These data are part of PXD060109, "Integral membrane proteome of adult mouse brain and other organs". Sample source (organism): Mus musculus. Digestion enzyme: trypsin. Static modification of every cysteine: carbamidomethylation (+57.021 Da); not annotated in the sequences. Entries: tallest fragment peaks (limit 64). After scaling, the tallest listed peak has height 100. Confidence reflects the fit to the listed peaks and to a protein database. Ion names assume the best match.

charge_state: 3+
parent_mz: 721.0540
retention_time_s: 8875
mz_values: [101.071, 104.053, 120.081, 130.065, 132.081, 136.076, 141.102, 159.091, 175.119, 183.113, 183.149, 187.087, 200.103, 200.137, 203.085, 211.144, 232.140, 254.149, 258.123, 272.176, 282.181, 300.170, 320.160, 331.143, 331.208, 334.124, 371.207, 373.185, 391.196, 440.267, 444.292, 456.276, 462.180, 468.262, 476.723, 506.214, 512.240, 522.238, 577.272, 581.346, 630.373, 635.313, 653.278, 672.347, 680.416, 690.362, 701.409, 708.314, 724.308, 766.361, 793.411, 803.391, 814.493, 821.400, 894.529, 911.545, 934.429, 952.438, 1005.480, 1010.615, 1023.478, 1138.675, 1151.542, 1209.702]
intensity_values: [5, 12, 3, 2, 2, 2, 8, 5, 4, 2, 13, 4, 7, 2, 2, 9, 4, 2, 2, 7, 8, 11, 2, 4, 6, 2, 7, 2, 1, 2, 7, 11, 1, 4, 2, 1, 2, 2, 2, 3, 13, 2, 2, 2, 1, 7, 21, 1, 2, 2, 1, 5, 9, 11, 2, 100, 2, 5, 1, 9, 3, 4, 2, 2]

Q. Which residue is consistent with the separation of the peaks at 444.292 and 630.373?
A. Spacing 186.081 -> tryptophan (W), residue mass 186.079.

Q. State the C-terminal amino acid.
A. Arginine, written R.

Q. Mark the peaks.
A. 175.12: y1; 232.14: y2; 331.21: y3; 444.29: y4; 630.37: y5; 701.41: y6; 814.49: y7; 911.55: y8; 456.28: y8++; 1010.62: y9; 1138.68: y10; 1209.70: y11; 300.17: b2; 371.21: b3; 690.36: b6; 821.40: b7; 952.44: b8; 1023.48: b9; 1151.54: b10; 672.35: b6-H2O; 803.39: b7-H2O; 934.43: b8-H2O; 272.18: a2; 793.41: a7; 183.15: internal PL-CO; 200.10: internal AQ; 203.09: internal AM; 211.14: internal PL; 258.12: internal WA; 282.18: internal PLA; 320.16: internal AFT; 331.14: internal MAQ; 334.12: internal AMM; 391.20: internal AFTA; 462.18: internal MMAQ; 468.26: internal PLAW; 581.35: internal PLAWI; 680.42: internal PLAWIV; 101.07: Q immonium; 104.05: M immonium; 120.08: F immonium; 159.09: W immonium

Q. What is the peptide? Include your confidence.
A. LWAFTAMMAQVPLAWIVGR (99%)

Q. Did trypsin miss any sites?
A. No site was missed.

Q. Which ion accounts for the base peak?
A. m/z 911.545: y8, the last 8 residues (PLAWIVGR), charge 1+.

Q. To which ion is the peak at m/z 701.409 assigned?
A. m/z 701.409 is assigned as y6, that is, the last 6 residues (AWIVGR), charge 1+.